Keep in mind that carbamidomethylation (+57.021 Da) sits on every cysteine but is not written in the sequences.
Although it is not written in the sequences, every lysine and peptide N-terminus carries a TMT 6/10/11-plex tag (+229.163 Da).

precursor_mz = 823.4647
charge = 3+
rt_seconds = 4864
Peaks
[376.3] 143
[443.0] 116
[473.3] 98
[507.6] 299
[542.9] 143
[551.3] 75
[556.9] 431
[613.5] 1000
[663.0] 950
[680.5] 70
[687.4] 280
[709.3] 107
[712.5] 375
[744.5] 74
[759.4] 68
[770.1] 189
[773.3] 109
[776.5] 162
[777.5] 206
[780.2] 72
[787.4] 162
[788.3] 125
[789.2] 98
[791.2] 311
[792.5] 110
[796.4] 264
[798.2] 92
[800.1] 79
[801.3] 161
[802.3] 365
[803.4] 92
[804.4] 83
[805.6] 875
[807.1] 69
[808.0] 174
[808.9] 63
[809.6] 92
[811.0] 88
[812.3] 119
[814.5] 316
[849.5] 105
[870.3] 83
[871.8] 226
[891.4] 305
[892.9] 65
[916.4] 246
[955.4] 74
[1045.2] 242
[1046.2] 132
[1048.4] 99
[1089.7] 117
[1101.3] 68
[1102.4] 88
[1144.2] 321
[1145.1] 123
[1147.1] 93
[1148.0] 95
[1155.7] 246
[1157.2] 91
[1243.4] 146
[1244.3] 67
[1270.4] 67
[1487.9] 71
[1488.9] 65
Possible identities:
* AKPEEVLVVENDQGEVVR - secure, 99%
Chemical formula: C102[13C]8H184N26[15N]2O35
Bond coverage: 11 of 17
Observed mass: 2467.372 Da
Order not fixed by the main ion series: A1-E4, E5-V6, G14-E15
Identified fragments: 687.4 [y_6], 802.3 [y_7], 916.4 [y_8], 1045.2 [y_9], 1144.2 [y_10], 1243.4 [y_11], 443.0 [b_4^2+], 556.9 [b_6^2+], 613.5 [b_7^2+], 663.0 [b_8^2+], 712.5 [b_9^2+], 891.4 [b_12^2+], 955.4 [b_13^2+], 1048.4 [b_15^2+], 1148.0 [b_17^2+], 803.4 [y_7 isotope], 1046.2 [y_9 isotope], 1145.1 [y_10 isotope], 1244.3 [y_11 isotope]

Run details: The sample was taken from Homo sapiens. Cells and islets lysed, FASP digestion, TMT 11-plex labelling, offline basic pH reversed-phase fractionation into 12 fractions; nanoLC (Accucore C18, 2.5 h gradient) on Orbitrap Fusion with multi-notch SPS-MS3 quantification. Sample details: run type: fraction series; material: hiPSC-derived pancreatic endocrine cells and adult pancreatic islets (mixed in TMT pool); extract: basic pH reversed-phase peptide fraction. The protein sample was treated with trypsin for digestion. Instrument: Orbitrap Fusion (fragmentation by CID). Fragment m/z values are accurate only to about 0.5.